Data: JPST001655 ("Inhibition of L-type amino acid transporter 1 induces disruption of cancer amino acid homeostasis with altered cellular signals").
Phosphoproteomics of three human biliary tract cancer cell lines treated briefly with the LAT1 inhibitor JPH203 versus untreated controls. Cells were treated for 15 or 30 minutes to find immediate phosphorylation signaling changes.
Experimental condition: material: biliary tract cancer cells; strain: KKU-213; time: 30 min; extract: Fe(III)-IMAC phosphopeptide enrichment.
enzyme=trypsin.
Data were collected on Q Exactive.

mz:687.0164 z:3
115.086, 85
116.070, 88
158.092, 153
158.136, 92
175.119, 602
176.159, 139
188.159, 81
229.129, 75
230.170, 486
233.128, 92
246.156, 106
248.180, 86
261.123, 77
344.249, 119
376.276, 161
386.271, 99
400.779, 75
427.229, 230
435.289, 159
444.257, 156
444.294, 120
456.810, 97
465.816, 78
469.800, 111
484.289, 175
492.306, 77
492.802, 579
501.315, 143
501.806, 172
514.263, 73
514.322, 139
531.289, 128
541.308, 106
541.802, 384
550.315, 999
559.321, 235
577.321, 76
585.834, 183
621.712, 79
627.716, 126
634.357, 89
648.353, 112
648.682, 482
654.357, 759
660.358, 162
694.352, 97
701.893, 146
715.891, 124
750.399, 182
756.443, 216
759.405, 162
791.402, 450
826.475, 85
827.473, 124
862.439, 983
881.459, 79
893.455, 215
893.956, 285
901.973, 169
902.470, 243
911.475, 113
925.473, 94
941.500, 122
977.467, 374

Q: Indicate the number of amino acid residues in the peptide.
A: 14 amino acid residues.

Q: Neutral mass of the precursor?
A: 2058.027 Da. Working: subtract the proton mass 1.00728 from the m/z, then multiply by 3.

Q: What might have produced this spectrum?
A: [TMT6plex]-RK[TMT6plex]GS[Phospho]DDAPYSPTAR
Confidence: very strong, 99%

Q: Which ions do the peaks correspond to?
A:
158.09 y1-NH3
175.12 y1
229.13 y2-NH3
230.17 tag ion
233.13 internal PY-CO
246.16 y2
261.12 internal PY
386.27 b1
400.78 b3++
427.23 y4-NH3
435.29 b4-H3PO4++
444.26 y4
492.80 b5-H3PO4++
514.26 y5-NH3
531.29 y5
550.32 b6-H3PO4++
585.83 b7-H3PO4++
634.36 b8-H3PO4++
654.36 precursor-H3PO4+++
694.35 y6
715.89 b9-H3PO4++
759.41 b10-H3PO4++
791.40 y7
862.44 y8
977.47 y9